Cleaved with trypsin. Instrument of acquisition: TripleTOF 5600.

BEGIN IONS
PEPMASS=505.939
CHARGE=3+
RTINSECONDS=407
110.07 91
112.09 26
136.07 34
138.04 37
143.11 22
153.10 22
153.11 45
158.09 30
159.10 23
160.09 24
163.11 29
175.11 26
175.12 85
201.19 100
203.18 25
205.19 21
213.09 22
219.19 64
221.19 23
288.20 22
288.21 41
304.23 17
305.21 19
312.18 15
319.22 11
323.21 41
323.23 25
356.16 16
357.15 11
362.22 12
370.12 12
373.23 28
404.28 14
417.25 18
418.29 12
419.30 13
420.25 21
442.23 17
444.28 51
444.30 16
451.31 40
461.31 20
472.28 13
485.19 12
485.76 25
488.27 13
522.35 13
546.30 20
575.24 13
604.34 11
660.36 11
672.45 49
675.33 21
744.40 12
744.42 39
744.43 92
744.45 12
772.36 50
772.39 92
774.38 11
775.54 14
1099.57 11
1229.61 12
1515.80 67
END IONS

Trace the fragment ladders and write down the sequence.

The neutral mass is 1514.795 Da for the 3+ precursor at m/z 505.939.

y ions: C-terminus first, starting mass water plus a proton (19.018):
y1 175.12: +156.10 = R
y2 288.20: +113.08 = L/I
y ion 675.33: +387.13 = a stretch of undetermined residues
y ion 772.39: +97.06 = P
From the last y ion to the whole peptide (MH+): 743.41 = a stretch of undetermined residues

In the b series, reading runs from the N-terminus and begins at a proton (1.007):
b1 461.31: +460.30 = R with the terminal +304.21
b ion 744.43: +283.12 = maybe P + W; order not shown
b ion 1099.57: +355.14 = a stretch of undetermined residues
Last b ion to MH+ minus water: 398.22 = a stretch of undetermined residues

From b 1099.57, y 675.33 and the neutral mass: 258.09 = perhaps E + E
From b 1099.57, y 288.20 and the neutral mass: 129.04 = E

Result: (itraq8)-R<gap 283.12>P<gap 258.09>ELR, incomplete where a mass is shown. I and L are not distinguished.

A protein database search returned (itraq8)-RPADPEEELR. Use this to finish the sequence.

Gap 283.12 -> PAD (283.117)
Gap 258.09 -> EE (258.085)
Total: 1514.800 Da calculated, 1514.795 Da from the precursor.

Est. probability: 99%
Assigned peaks:
| m/z | ion |
|---|---|
| 175.12 | y(1) +R |
| 288.20 | y(2) +L |
| 675.33 | y(5) +EEE |
| 772.39 | y(6) +P |
| 461.31 | b(1) +(itraq8)-R |
| 744.43 | b(4) +PAD |
| 485.76 | b(6)++ +PE |
| 1099.57 | b(7) +E |
| 158.09 | y(1)-NH3 |
| 1515.80 | prec |
| 485.19 | internal PEEE |
| 112.09 | immonium R-NH3 |
| 305.21 | whole tag |